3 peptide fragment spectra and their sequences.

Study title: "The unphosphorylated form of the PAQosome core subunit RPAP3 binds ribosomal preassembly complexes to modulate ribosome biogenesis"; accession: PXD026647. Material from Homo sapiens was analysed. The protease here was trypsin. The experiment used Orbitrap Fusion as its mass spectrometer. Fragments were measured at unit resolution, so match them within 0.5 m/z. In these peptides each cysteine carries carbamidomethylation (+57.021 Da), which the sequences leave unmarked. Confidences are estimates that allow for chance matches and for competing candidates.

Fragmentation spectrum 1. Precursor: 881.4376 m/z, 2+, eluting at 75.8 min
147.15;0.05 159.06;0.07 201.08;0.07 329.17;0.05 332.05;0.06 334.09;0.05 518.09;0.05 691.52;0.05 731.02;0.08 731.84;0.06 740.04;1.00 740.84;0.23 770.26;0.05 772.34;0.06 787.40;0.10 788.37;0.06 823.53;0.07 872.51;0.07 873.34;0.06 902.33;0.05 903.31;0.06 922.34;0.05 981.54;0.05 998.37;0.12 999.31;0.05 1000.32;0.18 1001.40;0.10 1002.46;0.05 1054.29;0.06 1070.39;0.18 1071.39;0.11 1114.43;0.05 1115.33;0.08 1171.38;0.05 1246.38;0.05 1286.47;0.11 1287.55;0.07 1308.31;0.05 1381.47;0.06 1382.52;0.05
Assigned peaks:
y1: 147.15
y4: 518.09
y6: 787.40
y7: 902.33
y9: 1114.43
y11: 1286.47
y14²⁺: 772.34
b3: 334.09
y6-NH3: 770.26
b2-H2O: 201.08
b11-H2O: 1070.39
p-H2O²⁺: 872.51
y6 M+1: 788.37
b11-H2O M+1: 1071.39
y11 M+1: 1287.55
Sequence: MSDAAGDIVDIREEIK - 0.99
Calculated mass: 1760.8615 Da | Bonds covered: 8 of 15 | Organism: Homo sapiens | Measured neutral mass: 1760.861 Da

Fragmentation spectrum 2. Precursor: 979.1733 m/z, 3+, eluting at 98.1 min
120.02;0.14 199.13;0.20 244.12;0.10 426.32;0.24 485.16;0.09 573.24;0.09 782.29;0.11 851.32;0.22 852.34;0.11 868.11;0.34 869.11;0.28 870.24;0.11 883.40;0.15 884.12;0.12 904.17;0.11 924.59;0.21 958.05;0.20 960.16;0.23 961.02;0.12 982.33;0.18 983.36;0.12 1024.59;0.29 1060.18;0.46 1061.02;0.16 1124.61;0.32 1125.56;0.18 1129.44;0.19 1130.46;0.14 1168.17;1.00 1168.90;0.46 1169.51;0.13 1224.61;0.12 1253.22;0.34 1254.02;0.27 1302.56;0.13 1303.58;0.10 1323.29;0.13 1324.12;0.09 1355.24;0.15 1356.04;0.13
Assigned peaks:
y16²⁺: 868.11
y17²⁺: 924.59
y18²⁺: 960.16
y19²⁺: 1024.59
y20²⁺: 1060.18
y21²⁺: 1124.61
y22²⁺: 1168.17
y23²⁺: 1224.61
y24²⁺: 1253.22
y26²⁺: 1355.24
y26³⁺: 904.17
y8-H2O: 883.40
a2: 199.13
Imm-F: 120.02
Sequence: LLGM[Oxidation]GLSEAEAIGADSARFEELLLQASK - 0.90
Calculated mass: 2934.5008 Da | Bonds covered: 10 of 27 | Organism: Homo sapiens | Measured neutral mass: 2934.498 Da

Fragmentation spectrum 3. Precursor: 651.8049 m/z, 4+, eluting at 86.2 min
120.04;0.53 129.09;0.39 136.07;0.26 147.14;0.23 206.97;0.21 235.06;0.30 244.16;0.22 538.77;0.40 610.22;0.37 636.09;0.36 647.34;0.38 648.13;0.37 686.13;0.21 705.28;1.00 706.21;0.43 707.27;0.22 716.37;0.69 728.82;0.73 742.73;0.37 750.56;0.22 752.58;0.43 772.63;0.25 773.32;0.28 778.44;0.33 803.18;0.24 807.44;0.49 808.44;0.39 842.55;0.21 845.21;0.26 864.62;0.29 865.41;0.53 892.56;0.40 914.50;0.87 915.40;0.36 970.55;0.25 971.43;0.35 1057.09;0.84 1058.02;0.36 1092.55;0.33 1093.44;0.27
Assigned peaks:
y1: 147.14
y6: 845.21
y12²⁺: 807.44
y12³⁺: 538.77
y13²⁺: 865.41
y14²⁺: 914.50
y14³⁺: 610.22
y15²⁺: 971.43
y17²⁺: 1057.09
y17³⁺: 705.28
y18²⁺: 1092.55
y18³⁺: 728.82
y19³⁺: 752.58
b2: 235.06
y1-H2O: 129.09
a2: 206.97
y16³⁺ or b13-H2O²⁺: 686.13
p-H2O⁴⁺: 647.34
Imm-F: 120.04
Sequence: M[Oxidation]SDAAGDIVDIREEIKCDFEFK - 0.99
Calculated mass: 2603.1884 Da | Bonds covered: 10 of 21 | Organism: Homo sapiens | Measured neutral mass: 2603.190 Da